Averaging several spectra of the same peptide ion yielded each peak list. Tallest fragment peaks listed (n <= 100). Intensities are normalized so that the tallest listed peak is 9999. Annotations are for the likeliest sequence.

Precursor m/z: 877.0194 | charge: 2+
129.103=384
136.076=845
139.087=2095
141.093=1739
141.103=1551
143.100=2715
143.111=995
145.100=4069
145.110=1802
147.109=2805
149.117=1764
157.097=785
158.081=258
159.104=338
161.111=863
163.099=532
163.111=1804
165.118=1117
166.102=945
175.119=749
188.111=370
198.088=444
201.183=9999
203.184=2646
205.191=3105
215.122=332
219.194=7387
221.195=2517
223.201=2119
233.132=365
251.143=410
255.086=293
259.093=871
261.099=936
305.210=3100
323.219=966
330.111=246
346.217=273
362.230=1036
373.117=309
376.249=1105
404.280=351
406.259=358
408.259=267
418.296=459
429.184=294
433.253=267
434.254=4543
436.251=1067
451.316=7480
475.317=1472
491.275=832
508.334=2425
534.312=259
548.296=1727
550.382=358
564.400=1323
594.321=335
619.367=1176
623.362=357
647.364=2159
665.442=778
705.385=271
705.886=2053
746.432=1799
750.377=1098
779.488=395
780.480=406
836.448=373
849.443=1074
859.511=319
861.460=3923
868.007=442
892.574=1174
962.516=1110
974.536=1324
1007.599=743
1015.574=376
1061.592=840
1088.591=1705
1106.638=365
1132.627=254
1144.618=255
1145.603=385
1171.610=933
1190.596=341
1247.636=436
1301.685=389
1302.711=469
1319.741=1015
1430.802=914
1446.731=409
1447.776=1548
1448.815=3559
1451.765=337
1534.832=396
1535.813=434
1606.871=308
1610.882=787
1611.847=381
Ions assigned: [(451.32, "y1"), (564.40, "y2"), (665.44, "y3"), (779.49, "y4"), (892.57, "y5"), (1007.60, "y6"), (434.25, "b1"), (491.28, "b2"), (548.30, "b3"), (647.36, "b4"), (746.43, "b5"), (861.46, "b6"), (974.54, "b7"), (1088.59, "b8"), (1302.71, "b10"), (623.36, "y9-NH3^2"), (1171.61, "b9-H2O"), (406.26, "a1"), (619.37, "a4"), (868.01, "precursor-H2O^2"), (305.21, "tag ion")]
Candidates:
- [iTRAQ8plex]-EGGVVDLNTLK[iTRAQ8plex]: 0.99
PTMs: an iTRAQ 8-plex tag on the N-terminus and an iTRAQ 8-plex tag on K11
Elemental formula: C63[13C]14H133N19[15N]2O24
Intensity explained: 29%
Protein's organism: Escherichia coli
Residues the ladder does not order: none

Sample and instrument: The sample comes from Escherichia coli. The fragments were produced by HCD.